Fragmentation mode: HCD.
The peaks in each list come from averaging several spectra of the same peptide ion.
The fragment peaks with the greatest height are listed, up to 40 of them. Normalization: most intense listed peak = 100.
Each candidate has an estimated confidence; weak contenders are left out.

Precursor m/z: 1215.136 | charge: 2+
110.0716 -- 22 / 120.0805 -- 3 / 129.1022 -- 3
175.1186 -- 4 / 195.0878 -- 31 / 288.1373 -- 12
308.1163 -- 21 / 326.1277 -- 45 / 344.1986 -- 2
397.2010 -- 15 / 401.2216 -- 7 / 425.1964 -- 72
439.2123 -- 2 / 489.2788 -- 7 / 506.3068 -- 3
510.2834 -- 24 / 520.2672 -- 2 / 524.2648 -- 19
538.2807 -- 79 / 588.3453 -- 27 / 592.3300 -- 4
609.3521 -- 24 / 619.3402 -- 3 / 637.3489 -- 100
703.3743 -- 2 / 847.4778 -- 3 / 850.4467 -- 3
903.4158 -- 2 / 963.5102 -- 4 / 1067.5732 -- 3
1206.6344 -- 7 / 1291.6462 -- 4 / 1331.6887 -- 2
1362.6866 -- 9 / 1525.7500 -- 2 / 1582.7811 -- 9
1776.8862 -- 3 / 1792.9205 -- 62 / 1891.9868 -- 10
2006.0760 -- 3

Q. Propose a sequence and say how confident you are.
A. HGMVIVPIGYAAQELFDVSQVR (prob. 99%)

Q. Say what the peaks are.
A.
| m/z | ion |
|---|---|
| 110.0716 | immonium H |
| 120.0805 | immonium F |
| 175.1186 | y1 |
| 195.0878 | b2 |
| 288.1373 | internal GMV |
| 308.1163 | b3-18 |
| 326.1277 | b3 |
| 344.1986 | internal MVI |
| 397.2010 | a4 |
| 401.2216 | internal GMVI |
| 425.1964 | b4 |
| 489.2788 | y4 |
| 510.2834 | a5 |
| 520.2672 | b5-18 |
| 538.2807 | b5 |
| 588.3453 | y5 |
| 609.3521 | a6 |
| 619.3402 | b6-18 |
| 637.3489 | b6 |
| 703.3743 | y6 |
| 847.4778 | b8 |
| 850.4467 | y7 |
| 1067.5732 | b10 |
| 1206.6344 | parent-17^2 |
| 1291.6462 | y11 |
| 1362.6866 | y12 |
| 1525.7500 | y13 |
| 1582.7811 | y14 |
| 1792.9205 | y16 |
| 1891.9868 | y17 |